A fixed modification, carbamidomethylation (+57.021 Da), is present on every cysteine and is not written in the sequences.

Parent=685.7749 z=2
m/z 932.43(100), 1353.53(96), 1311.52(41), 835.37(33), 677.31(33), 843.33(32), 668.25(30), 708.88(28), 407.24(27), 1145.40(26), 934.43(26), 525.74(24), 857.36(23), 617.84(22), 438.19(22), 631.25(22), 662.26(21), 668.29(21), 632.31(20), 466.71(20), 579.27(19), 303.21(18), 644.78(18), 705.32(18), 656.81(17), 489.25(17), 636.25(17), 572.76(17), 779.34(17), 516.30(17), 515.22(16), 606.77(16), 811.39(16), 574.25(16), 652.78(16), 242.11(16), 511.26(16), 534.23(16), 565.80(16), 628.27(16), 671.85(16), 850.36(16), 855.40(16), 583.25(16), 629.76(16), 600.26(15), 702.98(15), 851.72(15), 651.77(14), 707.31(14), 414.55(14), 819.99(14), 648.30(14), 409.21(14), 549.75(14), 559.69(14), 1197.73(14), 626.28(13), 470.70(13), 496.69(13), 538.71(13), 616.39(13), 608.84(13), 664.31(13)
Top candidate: DCYPQECDKR - 0.90
PTMs: only the fixed ones
Formula: C54H83N17O21S2
Error: -2.8 ppm
Share of listed intensity explained: 15%
Cleavages seen: 5 of 9
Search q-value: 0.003
Neutral mass: 1369.535 Da
Fragment matches: 932.43 -> y7, 835.37 -> y6, 466.71 -> y7 2+, 303.21 -> y2, 628.27 -> y9 2+, 707.31 -> y5

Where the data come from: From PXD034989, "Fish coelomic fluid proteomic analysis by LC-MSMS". The protease used was trypsin. Recorded on timsTOF Pro.